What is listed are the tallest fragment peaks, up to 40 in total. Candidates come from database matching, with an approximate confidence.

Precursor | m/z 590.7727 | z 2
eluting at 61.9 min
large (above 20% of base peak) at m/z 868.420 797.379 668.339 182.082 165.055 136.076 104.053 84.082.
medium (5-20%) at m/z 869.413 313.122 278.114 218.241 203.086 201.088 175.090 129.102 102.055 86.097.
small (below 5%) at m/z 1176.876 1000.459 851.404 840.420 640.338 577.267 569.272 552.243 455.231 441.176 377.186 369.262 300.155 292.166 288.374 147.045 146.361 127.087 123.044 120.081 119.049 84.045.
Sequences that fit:
  KYYNVEAMY, 0.99
Modifications: none; Monoisotopic mass: 1179.5270 Da; Mass error: +3.2 ppm; Matched intensity: 76%; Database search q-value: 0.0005; Protein's organism: Homo sapiens; Neutral mass: 1179.531 Da; Order not fixed by the main ion series: K1-Y2
Annotation:
84.045 imm E-H2O
84.082 imm K-NH3
102.055 imm E
104.053 imm M
136.076 imm Y
175.090 internal AM-CO
182.082 y1
201.088 internal EA
203.086 internal AM
278.114 internal YN
292.166 b2
300.155 internal VEA
313.122 y2
441.176 internal YYN
455.231 b3
552.243 b4-NH3
569.272 b4
668.339 b5
797.379 b6
840.420 a7
868.420 b7

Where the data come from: Material from Homo sapiens was analysed. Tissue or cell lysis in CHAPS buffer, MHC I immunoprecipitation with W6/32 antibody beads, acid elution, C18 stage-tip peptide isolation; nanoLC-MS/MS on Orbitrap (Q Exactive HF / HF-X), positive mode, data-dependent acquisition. Conditions of this sample: extract: MHC class I immunoprecipitated peptides. Measurement was carried out with no protease digestion.